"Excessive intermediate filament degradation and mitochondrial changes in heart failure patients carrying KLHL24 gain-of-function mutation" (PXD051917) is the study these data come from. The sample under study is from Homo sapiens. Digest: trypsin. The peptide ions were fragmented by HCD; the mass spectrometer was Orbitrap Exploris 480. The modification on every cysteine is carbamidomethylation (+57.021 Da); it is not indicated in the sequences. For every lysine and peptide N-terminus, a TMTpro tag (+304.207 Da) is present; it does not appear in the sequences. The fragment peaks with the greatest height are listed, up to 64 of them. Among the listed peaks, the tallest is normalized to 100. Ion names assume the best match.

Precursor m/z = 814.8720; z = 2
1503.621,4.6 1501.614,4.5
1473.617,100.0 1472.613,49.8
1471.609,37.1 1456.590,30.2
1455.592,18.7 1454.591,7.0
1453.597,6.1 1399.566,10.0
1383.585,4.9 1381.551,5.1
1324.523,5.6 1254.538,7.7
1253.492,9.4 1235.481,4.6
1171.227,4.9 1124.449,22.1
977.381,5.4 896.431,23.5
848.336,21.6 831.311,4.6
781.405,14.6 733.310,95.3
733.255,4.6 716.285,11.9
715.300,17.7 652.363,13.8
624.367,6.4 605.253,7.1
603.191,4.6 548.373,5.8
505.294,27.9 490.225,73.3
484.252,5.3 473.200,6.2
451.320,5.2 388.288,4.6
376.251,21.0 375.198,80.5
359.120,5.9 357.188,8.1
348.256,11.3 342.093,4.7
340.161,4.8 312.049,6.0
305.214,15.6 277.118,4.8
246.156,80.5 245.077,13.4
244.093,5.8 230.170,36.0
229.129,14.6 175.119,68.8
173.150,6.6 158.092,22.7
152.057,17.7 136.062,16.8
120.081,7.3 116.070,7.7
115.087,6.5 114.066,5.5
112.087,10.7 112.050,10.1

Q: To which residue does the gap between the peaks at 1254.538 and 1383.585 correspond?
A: Subtraction gives 129.047, which matches the residue mass of glutamate (E) (129.043).

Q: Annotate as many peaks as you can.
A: 175.119 y1; 246.156 y2; 375.198 y3; 490.225 y4; 605.253 y5; 733.310 y6; 848.336 y7; 977.381 y8; 1124.449 y9; 1253.492 y10; 376.251 b1; 505.294 b2; 652.363 b3; 781.405 b4; 896.431 b5; 1254.538 b8; 1383.585 b9; 158.092 y1-NH3; 229.129 y2-NH3; 357.188 y3-H2O; 473.200 y4-NH3; 715.300 y6-H2O; 716.285 y6-NH3; 831.311 y7-NH3; 1235.481 y10-H2O; 348.256 a1; 624.367 a3; 244.093 internal DQ; 245.077 internal ED; 277.118 internal EF; 359.120 internal DQD; 112.087 immonium R-NH3; 120.081 immonium F; 305.214 whole tag

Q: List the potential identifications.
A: AEFEDQDDEAR (confidence 99%)